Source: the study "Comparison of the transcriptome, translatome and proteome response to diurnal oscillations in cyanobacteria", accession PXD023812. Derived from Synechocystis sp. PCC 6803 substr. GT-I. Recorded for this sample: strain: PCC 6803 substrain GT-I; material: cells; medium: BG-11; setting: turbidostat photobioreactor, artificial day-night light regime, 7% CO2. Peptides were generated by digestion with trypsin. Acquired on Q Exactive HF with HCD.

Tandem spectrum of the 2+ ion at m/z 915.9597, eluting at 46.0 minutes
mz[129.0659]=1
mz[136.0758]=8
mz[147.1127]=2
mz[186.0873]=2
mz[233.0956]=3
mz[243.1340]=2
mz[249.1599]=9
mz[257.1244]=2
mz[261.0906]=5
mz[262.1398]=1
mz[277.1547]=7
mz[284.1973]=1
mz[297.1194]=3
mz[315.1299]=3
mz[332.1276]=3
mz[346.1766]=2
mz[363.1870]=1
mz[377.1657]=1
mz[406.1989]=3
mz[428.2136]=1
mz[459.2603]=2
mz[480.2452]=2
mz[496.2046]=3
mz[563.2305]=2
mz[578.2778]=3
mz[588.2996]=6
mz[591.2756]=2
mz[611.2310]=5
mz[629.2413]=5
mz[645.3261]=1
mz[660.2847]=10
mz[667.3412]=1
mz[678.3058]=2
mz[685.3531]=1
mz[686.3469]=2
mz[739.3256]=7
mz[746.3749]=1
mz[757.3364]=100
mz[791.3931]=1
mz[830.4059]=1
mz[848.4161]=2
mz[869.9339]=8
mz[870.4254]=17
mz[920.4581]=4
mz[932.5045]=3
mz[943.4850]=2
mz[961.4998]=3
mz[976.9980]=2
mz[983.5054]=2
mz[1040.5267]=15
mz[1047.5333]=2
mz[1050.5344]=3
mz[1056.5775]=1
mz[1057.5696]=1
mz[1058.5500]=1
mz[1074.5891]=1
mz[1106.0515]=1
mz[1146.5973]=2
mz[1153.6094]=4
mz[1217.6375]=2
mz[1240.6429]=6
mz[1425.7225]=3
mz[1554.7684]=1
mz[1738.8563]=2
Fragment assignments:
imm Y 136.0758
y1 147.1127
internal GQ 186.0873
internal LE 243.1340
a2 249.1599
y2 262.1398
b2 277.1547
internal IGI 284.1973
internal EGQ-H2O 297.1194
internal EGQ 315.1299
y3 377.1657
b3 406.1989
internal LEGQ 428.2136
internal PPGED 496.2046
y5 563.2305
b5 591.2756
internal PPGEDD 611.2310
y6 660.2847
b6 678.3058
y7-H2O 739.3256
y7 757.3364
b7 791.3931
b8-H2O 830.4059
b8 848.4161
y8 870.4254
b9-H2O 943.4850
b9 961.4998
y9 983.5054
y10 1040.5267
b10-H2O 1056.5775
b10 1074.5891
y11 1153.6094
y12 1240.6429
y14 1425.7225
y15 1554.7684
Possible identities:
1. YLEGQSIGIIPPGEDDK (near certain)
Mods: none
Molecular formula: C81H127N19O29
Mass error: +0.1 ppm
Share of listed intensity explained: 76%
Bonds covered: 13 of 16
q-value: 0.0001